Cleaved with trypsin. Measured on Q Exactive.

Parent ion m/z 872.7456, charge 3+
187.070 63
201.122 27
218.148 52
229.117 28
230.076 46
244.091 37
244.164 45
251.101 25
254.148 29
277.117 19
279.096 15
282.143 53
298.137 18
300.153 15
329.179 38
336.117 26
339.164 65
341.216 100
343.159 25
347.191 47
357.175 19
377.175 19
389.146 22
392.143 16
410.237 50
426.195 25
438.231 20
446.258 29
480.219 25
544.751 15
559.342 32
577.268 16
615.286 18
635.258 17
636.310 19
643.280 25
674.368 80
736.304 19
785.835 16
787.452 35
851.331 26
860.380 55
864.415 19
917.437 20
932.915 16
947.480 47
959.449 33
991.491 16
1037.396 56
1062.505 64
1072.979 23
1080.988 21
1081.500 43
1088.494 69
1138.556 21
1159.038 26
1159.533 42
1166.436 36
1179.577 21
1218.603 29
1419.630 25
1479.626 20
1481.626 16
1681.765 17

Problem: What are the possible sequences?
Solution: EGLGVNEVHYVDNQDC[Carbamidomethyl]IDLVEAK
Chance of being right: 0.99

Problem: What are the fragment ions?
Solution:
m/z 187.070: b(2)
m/z 201.122: y(2)-NH3
m/z 218.148: y(2)
m/z 229.117: int. EV
m/z 230.076: int. DN
m/z 244.091: int. NE
m/z 282.143: b(3)-H2O
m/z 300.153: b(3)
m/z 329.179: y(3)-H2O
m/z 339.164: b(4)-H2O
m/z 343.159: int. VNE
m/z 347.191: y(3)
m/z 357.175: b(4)
m/z 389.146: int. DC[Carbamidomethyl]I
m/z 438.231: b(5)-H2O
m/z 446.258: y(4)
m/z 480.219: int. NEVH
m/z 559.342: y(5)
m/z 674.368: y(6)
m/z 787.452: y(7)
m/z 917.437: b(9)-H2O
m/z 947.480: y(8)
m/z 959.449: y(16) 2+
m/z 1062.505: y(9)
m/z 1080.988: y(18) 2+
m/z 1159.038: y(20) 2+
m/z 1159.533: y(20) 2+ isotope
m/z 1179.577: b(11)-H2O
m/z 1419.630: y(12)
m/z 1681.765: y(14)

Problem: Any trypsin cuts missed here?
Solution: No missed cleavages.

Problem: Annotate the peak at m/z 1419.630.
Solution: The identity of the m/z 1419.630 peak is y(12): the last 12 residues (DNQDCIDLVEAK), charge 1+.

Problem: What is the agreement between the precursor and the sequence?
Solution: The theoretical m/z is 872.7464, which gives an error of -0.9 ppm.

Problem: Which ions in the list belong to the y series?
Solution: y2, y3, y4, y5, y6, y7, y8, y9, y12, y14, y16, y18 and y20.